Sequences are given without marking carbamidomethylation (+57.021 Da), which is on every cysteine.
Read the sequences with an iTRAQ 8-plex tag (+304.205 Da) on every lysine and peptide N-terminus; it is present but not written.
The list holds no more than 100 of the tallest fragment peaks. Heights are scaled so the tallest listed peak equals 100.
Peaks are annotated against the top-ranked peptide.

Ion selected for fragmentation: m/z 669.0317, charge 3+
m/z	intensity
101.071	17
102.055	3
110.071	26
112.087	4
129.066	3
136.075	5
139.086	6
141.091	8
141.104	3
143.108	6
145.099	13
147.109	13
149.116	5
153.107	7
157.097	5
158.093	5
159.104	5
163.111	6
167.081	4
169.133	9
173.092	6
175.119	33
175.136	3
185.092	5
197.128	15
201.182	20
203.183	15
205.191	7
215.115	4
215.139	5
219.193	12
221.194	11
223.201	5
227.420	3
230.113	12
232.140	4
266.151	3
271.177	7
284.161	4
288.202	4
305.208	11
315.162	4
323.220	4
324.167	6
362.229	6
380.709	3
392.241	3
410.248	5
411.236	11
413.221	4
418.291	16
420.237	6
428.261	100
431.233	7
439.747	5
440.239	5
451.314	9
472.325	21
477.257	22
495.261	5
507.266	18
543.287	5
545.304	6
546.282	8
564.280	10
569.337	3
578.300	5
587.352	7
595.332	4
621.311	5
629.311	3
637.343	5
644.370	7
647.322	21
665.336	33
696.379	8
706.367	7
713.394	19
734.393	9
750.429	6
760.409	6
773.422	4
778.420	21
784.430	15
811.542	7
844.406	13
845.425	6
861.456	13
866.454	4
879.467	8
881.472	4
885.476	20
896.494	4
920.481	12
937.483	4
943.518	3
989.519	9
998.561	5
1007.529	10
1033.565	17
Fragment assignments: 175.119 y1+ +R | 232.140 y2+ +G | 428.261 y4+ +PV | 543.287 y5+ +D | 713.394 y7+ +GL | 784.430 y8+ +A | 885.476 y9+ +T | 998.561 y10+ +I | 477.257 b2+ +GD | 665.336 b4+ +ST | 778.420 b5+ +L | 879.467 b6+ +T | 1007.529 b7+ +Q | 158.093 y1-NH3+ | 215.115 y2-NH3+ | 410.248 y4-H2O+ | 411.236 y4-NH3+ | 546.282 b3-H2O+ | 647.322 b4-H2O+ | 760.409 b5-H2O+ | 861.456 b6-H2O+ | 989.519 b7-H2O+ | 637.343 a4+ | 750.429 a5+ | 129.066 int. AG | 157.097 int. VG | 169.133 int. PV-CO | 173.092 int. TA | 197.128 int. PV | 215.139 int. TL | 230.113 int. TQ | 101.071 Imm-Q | 112.087 Imm-R-NH3
Assignment: GDSTLTQITAGLDPVGR, probability 99%
Molecular formula: C78[13C]7H145N24[15N]O30
Calculated mass: 2004.0794 Da
Precursor mass error: -3.1 ppm
Share of listed intensity explained: 48%
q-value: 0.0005
Protein: G protein subunit beta 2 (GNB2, A0A452DNL3)
Protein positions: 26-42
Neutral mass: 2004.073 Da
Peptide ends: one end was not made by the enzyme
Stretches of unproven order: G1-D2, S3-T4, G11-L12, P14-V15

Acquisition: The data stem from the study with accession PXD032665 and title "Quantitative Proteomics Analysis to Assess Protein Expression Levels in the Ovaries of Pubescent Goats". The analysed material came from Capra hircus. Experimental condition: strain: Anhui white goat; material: ovary; itraq mix: prepubertal and pubertal ovaries. For digestion, trypsin was used. Instrument | Q Exactive HF.